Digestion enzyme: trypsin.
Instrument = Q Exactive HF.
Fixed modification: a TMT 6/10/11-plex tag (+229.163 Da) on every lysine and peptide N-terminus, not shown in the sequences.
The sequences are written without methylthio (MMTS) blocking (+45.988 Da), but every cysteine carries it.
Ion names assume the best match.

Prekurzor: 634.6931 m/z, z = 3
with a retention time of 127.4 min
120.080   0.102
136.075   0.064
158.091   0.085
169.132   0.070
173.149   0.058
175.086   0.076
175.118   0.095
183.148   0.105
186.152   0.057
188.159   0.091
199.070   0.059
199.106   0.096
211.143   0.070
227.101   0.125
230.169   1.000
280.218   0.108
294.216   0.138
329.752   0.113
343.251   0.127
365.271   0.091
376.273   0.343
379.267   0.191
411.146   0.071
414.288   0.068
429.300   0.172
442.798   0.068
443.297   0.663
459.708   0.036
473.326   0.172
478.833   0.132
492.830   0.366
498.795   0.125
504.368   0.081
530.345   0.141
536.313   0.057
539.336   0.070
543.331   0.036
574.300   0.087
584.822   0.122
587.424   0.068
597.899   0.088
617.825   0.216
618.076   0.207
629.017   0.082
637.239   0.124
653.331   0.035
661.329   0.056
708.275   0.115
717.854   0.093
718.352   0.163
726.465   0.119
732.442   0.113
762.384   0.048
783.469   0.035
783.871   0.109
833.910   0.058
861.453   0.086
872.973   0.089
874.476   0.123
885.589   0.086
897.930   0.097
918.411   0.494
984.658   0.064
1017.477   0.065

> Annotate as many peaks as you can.
mz,ion
175.118,y1
411.146,y3
637.239,y5
708.275,y6
918.411,y8
459.708,y8(2+)
1017.477,y9
587.424,b1
294.216,b1(2+)
379.267,b3(2+)
885.589,b4
443.297,b4(2+)
984.658,b5
492.830,b5(2+)
597.899,b7(2+)
158.091,y1-17
629.017,prec-17(3+)
230.169,whole tag

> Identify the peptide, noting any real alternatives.
KVAQVPLAPECSR (confidence 0.99)

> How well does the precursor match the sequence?
m/z calculated: 634.6950. Resulting error: -3.0 ppm.